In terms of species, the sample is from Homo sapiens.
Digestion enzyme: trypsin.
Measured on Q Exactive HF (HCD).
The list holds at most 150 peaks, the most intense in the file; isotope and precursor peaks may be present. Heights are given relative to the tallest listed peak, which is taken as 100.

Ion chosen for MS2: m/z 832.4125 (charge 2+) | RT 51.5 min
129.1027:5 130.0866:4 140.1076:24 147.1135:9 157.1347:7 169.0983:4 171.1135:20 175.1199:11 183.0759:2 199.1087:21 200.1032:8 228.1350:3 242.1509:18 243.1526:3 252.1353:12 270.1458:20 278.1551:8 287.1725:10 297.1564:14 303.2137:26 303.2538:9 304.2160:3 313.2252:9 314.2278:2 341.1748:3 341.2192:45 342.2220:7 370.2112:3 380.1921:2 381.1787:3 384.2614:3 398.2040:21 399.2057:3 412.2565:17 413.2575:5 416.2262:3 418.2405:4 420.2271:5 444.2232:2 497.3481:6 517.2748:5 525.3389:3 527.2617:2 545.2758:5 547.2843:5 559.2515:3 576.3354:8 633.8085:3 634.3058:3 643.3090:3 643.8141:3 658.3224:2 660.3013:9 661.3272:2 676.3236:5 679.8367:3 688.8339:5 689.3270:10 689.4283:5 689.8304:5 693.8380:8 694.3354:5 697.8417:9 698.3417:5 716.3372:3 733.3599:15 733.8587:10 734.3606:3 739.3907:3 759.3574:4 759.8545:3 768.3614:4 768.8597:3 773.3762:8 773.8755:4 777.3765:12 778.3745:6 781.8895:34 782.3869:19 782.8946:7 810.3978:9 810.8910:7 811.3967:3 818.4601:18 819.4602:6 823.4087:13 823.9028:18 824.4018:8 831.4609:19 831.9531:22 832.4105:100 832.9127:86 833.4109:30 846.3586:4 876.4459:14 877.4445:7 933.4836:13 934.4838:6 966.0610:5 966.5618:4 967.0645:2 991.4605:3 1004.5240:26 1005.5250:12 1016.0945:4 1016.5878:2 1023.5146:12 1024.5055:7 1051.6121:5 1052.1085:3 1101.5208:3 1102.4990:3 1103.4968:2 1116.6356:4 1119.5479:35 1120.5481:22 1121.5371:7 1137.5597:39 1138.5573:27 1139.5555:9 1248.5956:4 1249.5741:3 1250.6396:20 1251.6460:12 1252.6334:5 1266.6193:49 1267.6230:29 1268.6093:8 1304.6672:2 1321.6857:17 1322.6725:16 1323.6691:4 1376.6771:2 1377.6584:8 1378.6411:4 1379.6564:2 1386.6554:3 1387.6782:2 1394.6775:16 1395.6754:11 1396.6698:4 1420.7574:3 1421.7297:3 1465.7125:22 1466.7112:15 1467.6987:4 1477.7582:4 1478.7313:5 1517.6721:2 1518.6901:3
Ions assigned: 147.1135 [y1+ +K], 278.1551 [y2+ +M], 420.2271 [y4+ +AA], 576.3354 [y5+ +R], 818.4601 [y7+ +EL], 933.4836 [y8+ +D], 1004.5240 [y9+ +A], 1119.5479 [y10+ +D], 1266.6193 [y11+ +F], 633.8085 [y11++], 1394.6775 [y12+ +Q], 697.8417 [y12++], 1465.7125 [y13+ +A], 733.3599 [y13++], 781.8895 [y14++ +P], 199.1087 [b2+ +TP], 270.1458 [b3+ +A], 398.2040 [b4+ +Q], 545.2758 [b5+ +F], 660.3013 [b6+ +D], 846.3586 [b8+ +AD], 658.3224 [b12++], 1386.6554 [b13+ +A], 693.8380 [b13++], 759.3574 [b14++ +M], 129.1027 [y1-H2O+], 130.0866 [y1-NH3+], 1248.5956 [y11-H2O+], 1376.6771 [y12-H2O+], 1377.6584 [y12-NH3+], 688.8339 [y12-H2O++], 689.3270 [y12-NH3++], 773.3762 [y14-NH3++], 252.1353 [b3-H2O+], 380.1921 [b4-H2O+], 381.1787 [b4-NH3+], 527.2617 [b5-H2O+], 171.1135 [a2+], 242.1509 [a3+], 370.2112 [a4+], 517.2748 [a5+], 823.4087 [p-H2O++], 823.9028 [p-NH3++], 832.4105 [p++], 169.0983 [int PA], 200.1032 [int AQ], 297.1564 [int PAQ], 444.2232 [int PAQF], 559.2515 [int PAQFD], 243.1526 [a3+ M+1], 399.2057 [b4+ M+1], 634.3058 [y11++ M+1], 689.8304 [y12-NH3++ M+1], 694.3354 [b13++ M+1], 698.3417 [y12++ M+1], 733.8587 [y13++ M+1], 734.3606 [y13++ M+2], 759.8545 [b14++ M+1], 773.8755 [y14-NH3++ M+1], 782.3869 [y14++ M+1], 782.8946 [y14++ M+2], 819.4602 [y7+ M+1], 824.4018 [p-NH3++ M+1], 832.9127 [p++ M+1], 833.4109 [p++ M+2], 934.4838 [y8+ M+1], 1005.5250 [y9+ M+1], 1120.5481 [y10+ M+1], 1267.6230 [y11+ M+1], 1395.6754 [y12+ M+1], 1396.6698 [y12+ M+2], 1466.7112 [y13+ M+1]
Assignment: TPAQFDADELRAAMK
Confidence in the match: 0.99
Modifications: none | Formula: C71H114N20O24S | Mass error: +4.1 ppm | Share of listed intensity explained: 61% | Bonds covered: 13 of 14 | Protein's organism: Homo sapiens | Precursor neutral mass: 1662.810 Da